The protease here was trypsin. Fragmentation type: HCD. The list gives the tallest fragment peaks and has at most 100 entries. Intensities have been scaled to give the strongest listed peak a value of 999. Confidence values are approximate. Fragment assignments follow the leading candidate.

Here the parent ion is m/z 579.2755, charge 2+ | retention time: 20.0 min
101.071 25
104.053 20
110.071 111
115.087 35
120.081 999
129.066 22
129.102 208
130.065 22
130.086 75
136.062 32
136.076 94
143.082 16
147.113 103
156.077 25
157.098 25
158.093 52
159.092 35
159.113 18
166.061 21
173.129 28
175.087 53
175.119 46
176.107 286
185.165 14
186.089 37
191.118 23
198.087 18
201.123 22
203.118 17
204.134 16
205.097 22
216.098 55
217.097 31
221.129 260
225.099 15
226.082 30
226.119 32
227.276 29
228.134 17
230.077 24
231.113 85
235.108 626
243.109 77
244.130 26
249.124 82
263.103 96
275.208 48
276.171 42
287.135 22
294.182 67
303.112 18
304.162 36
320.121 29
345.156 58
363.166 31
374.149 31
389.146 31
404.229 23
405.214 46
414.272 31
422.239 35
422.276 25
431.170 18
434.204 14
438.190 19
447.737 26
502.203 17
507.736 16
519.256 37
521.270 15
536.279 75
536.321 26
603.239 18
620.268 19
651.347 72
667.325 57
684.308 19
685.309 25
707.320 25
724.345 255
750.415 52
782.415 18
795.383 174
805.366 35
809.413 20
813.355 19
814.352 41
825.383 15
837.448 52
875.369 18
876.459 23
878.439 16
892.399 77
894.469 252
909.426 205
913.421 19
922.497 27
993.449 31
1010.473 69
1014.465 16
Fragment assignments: 147.113 = y1+ | 294.182 = y2+ | 422.239 = y3+ | 536.279 = y4+ | 667.325 = y5+ | 724.345 = y6+ | 795.383 = y7+ | 909.426 = y8+ | 1010.473 = y9+ | 249.124 = b2+ | 363.166 = b3+ | 434.204 = b4+ | 129.102 = y1-H2O+ | 130.086 = y1-NH3+ | 276.171 = y2-H2O+ | 404.229 = y3-H2O+ | 405.214 = y3-NH3+ | 519.256 = y4-NH3+ | 707.320 = y6-NH3+ | 892.399 = y8-NH3+ | 993.449 = y9-NH3+ | 231.113 = b2-H2O+ | 345.156 = b3-H2O+ | 221.129 = a2+ | 129.066 = internal AG | 158.093 = internal NA-CO | 186.089 = internal NA | 198.087 = internal TN-H2O | 216.098 = internal TN | 243.109 = internal NQ | 287.135 = internal TNA | 303.112 = internal GMN | 374.149 = internal MNQ | 431.170 = internal GMNQ | 101.071 = immonium Q | 104.053 = immonium M | 120.081 = immonium F
Top candidate: FTNAGMNQFK
Conf.: confident
Molecular formula: C51H76N14O15S
Calculated monoisotopic mass: 1156.5335 Da
Bond coverage: 9 of 9
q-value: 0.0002
Neutral mass: 1156.536 Da
Peptide ends: one end was not made by the enzyme